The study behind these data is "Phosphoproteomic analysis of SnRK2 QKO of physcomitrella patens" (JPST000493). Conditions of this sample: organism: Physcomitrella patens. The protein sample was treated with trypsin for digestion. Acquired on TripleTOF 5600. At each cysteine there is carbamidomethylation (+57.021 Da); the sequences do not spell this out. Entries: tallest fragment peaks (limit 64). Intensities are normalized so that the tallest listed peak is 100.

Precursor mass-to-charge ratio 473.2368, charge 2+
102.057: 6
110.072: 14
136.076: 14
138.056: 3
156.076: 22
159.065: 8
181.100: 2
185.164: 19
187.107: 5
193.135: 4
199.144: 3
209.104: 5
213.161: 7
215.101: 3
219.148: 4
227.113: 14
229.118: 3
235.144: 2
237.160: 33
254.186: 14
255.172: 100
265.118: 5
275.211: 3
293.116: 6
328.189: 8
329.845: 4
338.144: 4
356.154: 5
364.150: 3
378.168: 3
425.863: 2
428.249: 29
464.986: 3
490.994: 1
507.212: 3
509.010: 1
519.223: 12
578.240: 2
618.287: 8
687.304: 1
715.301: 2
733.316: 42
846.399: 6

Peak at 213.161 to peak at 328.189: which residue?
The difference is 115.028, which corresponds to aspartate (D), residue mass 115.027.

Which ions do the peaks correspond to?
y1 +H at 156.08, y2 +A at 227.11, y3 +E at 356.15, y4 +Y at 519.22, y5 +V at 618.29, y6 +D at 733.32, y7 +L at 846.40, b2 +VL at 213.16, b3 +D at 328.19, y2-H2O at 209.10, y3-H2O at 338.14, y6-H2O at 715.30, a2 at 185.16, internal-DV-CO at 187.11, internal-DV at 215.10, internal-LD at 229.12, internal-YE-CO at 265.12, internal-YE at 293.12, internal-YEA at 364.15, internal-DVY at 378.17, internal-DVYE at 507.21, E immonium at 102.06, H immonium at 110.07, Y immonium at 136.08

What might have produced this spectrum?
VLDVYEAH (confident)

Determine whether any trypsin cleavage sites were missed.
The peptide contains none.

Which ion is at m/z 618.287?
The identity of the m/z 618.287 peak is y5: the last 5 residues (VYEAH), charge 1+.

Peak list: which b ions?
b2 and b3.

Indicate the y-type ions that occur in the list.
y1, y2, y3, y4, y5, y6 and y7.